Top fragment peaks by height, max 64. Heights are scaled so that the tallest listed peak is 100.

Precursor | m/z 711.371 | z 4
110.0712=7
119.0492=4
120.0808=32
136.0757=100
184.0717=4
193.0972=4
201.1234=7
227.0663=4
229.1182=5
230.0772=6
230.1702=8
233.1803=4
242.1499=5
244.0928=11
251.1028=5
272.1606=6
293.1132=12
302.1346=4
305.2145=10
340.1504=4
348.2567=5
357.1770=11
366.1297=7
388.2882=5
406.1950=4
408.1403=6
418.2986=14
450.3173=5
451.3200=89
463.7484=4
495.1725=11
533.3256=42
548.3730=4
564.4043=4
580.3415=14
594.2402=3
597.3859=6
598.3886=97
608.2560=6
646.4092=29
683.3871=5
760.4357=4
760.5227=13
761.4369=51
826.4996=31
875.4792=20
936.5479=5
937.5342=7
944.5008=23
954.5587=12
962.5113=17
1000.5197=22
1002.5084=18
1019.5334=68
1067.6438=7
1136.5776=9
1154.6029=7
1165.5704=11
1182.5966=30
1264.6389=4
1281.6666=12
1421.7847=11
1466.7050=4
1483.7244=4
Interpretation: (tmtpro)-IDIDNSGYVSDYELQDLFK(tmtpro), probability 99%
Formula: C116[13C]14H198N24[15N]4O42
Theoretical neutral mass: 2841.4570 Da
Matched intensity: 83%
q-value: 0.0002
Species: Rattus norvegicus
Matched peaks: immonium F (120.0808); immonium Y (136.0757); internal DI-CO (201.1234); internal DI (229.1182); internal DN (230.0772); internal LQ (242.1499); internal QD (244.0928); internal YE (293.1132); internal VSD (302.1346); whole tag (305.2145); internal LQD (357.1770); internal SDY (366.1297); internal YEL (406.1950); internal DYE (408.1403); b1 (418.2986); y1 (451.3200); internal SDYE (495.1725); b2 (533.3256); y2 (598.3886); b3 (646.4092); b4 (761.4369); y4 (826.4996); b5 (875.4792); y5-H2O (936.5479); y5-NH3 (937.5342); b6-H2O (944.5008); y5 (954.5587); b6 (962.5113); b7-NH3 (1002.5084); b7 (1019.5334); y6 (1067.6438); a8 (1154.6029); b8-NH3 (1165.5704); b8 (1182.5966); b9-NH3 (1264.6389); b9 (1281.6666); b11-NH3 (1466.7050); b11 (1483.7244)

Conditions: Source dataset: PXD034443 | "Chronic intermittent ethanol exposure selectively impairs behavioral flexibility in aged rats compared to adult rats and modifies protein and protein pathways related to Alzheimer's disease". Taxon: Rattus norvegicus. Sample conditions: material: hippocampus; time: young adult (8 weeks old at start); tmt mix: ethanol gavage and water gavage rats; fraction: 22. Proteins were proteolysed with trypsin. Source instrument: Q Exactive HF.